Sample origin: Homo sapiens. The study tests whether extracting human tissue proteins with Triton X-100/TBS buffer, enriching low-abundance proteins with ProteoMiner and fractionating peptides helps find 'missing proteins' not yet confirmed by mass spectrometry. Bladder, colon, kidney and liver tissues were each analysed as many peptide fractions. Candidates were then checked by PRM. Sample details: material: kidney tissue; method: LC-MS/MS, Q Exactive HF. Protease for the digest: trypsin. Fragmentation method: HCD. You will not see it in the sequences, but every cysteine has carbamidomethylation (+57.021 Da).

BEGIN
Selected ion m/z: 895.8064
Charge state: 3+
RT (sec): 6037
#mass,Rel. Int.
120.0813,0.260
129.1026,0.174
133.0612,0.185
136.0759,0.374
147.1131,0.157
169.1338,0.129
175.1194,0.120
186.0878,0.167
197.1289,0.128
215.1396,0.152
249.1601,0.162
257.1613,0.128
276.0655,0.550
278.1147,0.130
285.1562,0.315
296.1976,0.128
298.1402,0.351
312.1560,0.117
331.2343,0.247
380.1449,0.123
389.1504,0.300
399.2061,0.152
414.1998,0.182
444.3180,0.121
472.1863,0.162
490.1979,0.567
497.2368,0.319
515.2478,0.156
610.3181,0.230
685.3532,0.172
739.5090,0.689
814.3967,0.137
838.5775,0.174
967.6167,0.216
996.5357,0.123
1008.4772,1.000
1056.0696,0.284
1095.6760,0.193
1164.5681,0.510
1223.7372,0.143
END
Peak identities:
y1: 147.1131
y3: 331.2343
y4: 444.3180
y7: 739.5090
y8: 838.5775
y9: 967.6167
y10: 1095.6760
y11: 1223.7372
b2: 276.0655
b3: 389.1504
b4: 490.1979
y1-H2O: 129.1026
b4-H2O: 472.1863
internal AVN: 285.1562
internal VPV: 296.1976
internal PVMA: 399.2061
Match: DCLTPVMAVNM(ox)LTQQEVPVVILAK
Certainty: tentative, 50%
Runners-up: DCLTPVM(ox)AVNMLTQQEVPVVILAK, tentative, 40%
These differ only in where the modification sits.
From protein: Leucine--tRNA ligase, mitochondrial (LARS2, Q15031)
Protein positions: 340-363